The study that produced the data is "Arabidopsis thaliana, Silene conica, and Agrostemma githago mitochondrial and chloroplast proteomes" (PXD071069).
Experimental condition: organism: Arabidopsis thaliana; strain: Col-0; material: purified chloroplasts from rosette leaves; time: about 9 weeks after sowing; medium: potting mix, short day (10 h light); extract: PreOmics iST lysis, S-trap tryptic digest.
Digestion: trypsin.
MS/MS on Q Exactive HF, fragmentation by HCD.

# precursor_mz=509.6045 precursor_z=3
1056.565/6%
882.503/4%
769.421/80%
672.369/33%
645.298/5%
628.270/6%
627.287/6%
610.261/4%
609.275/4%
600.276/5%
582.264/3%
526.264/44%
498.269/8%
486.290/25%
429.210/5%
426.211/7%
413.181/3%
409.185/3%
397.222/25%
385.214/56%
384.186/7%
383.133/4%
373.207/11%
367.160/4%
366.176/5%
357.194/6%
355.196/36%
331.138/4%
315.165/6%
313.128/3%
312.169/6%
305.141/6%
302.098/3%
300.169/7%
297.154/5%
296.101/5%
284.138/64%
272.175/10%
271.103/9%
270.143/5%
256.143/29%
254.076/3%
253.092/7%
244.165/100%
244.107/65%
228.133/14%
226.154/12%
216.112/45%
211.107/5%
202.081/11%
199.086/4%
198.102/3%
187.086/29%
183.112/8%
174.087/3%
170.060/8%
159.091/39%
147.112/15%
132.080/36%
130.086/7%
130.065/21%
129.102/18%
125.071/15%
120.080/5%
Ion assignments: 147.11 = y1 +K | 244.17 = y2 +P | 373.21 = y3 +E | 486.29 = y4 +I | 672.37 = y5 +W | 769.42 = y6 +P | 385.21 = y6++ | 882.50 = y7 +L | 1056.57 = y9 +SS | 244.11 = b2 +GW | 357.19 = b3 +L | 645.30 = b6 +NSS | 129.10 = y1-H2O | 130.09 = y1-NH3 | 226.15 = y2-H2O | 355.20 = y3-H2O | 627.29 = b6-H2O | 628.27 = b6-NH3 | 216.11 = a2 | 174.09 = NS-CO internal | 202.08 = NS internal | 228.13 = LN internal | 256.14 = PW-CO internal | 272.18 = WL-CO internal | 284.14 = PW internal | 297.15 = LNS-H2O internal | 300.17 = WL internal | 315.17 = LNS internal | 397.22 = LPW internal | 429.21 = WIE internal | 526.26 = PWIE internal | 159.09 = Imm-W
Best candidate: GWLNSSLPWIEPK
Estimated confidence: 98%
Alternative assignments: none
Modifications: none
Monoisotopic mass: 1525.7929 Da
Precursor mass error: -0.8 ppm
Backbone bonds with an ion: 10 of 12
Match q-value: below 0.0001
Order taken from the database: G1-W2